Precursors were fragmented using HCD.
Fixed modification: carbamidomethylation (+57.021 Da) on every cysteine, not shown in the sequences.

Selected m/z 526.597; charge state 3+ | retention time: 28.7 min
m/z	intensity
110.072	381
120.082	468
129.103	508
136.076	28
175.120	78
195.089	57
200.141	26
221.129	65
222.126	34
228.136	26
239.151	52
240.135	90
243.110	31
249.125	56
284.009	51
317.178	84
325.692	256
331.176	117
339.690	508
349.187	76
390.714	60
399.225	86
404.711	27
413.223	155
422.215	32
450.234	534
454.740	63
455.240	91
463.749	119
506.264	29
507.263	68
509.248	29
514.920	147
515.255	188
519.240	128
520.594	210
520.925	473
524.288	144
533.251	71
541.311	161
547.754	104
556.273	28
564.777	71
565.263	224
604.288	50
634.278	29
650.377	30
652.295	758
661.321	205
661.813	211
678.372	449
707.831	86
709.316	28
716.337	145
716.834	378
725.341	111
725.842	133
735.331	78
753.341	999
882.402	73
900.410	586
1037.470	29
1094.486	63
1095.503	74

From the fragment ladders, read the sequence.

The precursor at m/z 526.597 with charge 3+ has a neutral mass of 1576.769 Da.

y ions read from the C-terminal end; the starting point is water plus a proton (19.018):
y1 175.120: +156.102 = R
y3 349.187: +174.067 = perhaps S + S
y4 450.234: +101.047 = T
y5 565.263: +115.029 = D
y6 652.295: +87.032 = S
y7 753.341: +101.046 = T
y8 900.410: +147.069 = F
y9 1037.470: +137.060 = H
y10 1094.486: +57.016 = G
Last y ion to MH+: 483.29 = a gap, not read here

Reading from the N-terminal end, the b series starts at a proton (1.007):
b ion 541.311: +540.304 = a gap, not read here
b ion 678.372: +137.061 = H

Result: <gap 483.29>GHFTSDT<gap 174.067>R, incomplete where a mass is shown.

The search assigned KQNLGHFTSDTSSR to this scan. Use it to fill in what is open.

- KQNL: calculated 483.281, observed 483.29
- SS: calculated 174.064, observed 174.067
Total: 1576.759 Da calculated, 1576.769 Da from the precursor.

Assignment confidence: high, 99%
Ions assigned: 110.072 imm(H), 120.082 imm(F), 175.120 y1, 195.089 internal-GH, 200.141 internal-NL-CO, 221.129 internal-FT-CO, 228.136 internal-NL, 239.151 b2-H2O, 240.135 b2-NH3, 243.110 internal-QN, 249.125 internal-FT, 331.176 y3-H2O, 339.690 b6(2+), 349.187 y3, 404.711 b7-NH3(2+), 413.223 b7(2+), 422.215 internal-NLGH, 450.234 y4, 454.740 b8-H2O(2+), 455.240 b8-NH3(2+), 463.749 b8(2+), 507.263 b9(2+), 519.240 y9(2+), 520.594 p-H2O(3+), 520.925 p-NH3(3+), 524.288 b5-NH3, 541.311 b5, 547.754 y10(2+), 556.273 b10-NH3(2+), 564.777 b10(2+), 565.263 y5, 604.288 y11(2+), 634.278 y6-H2O, 650.377 a6, 652.295 y6, 661.321 y12(2+), 678.372 b6, 716.337 y13-H2O(2+), 716.834 y13-NH3(2+), 725.341 y13(2+), 725.842 y13(2+) iso1, 735.331 y7-H2O, 753.341 y7, 882.402 y8-H2O, 900.410 y8, 1037.470 y9, 1094.486 y10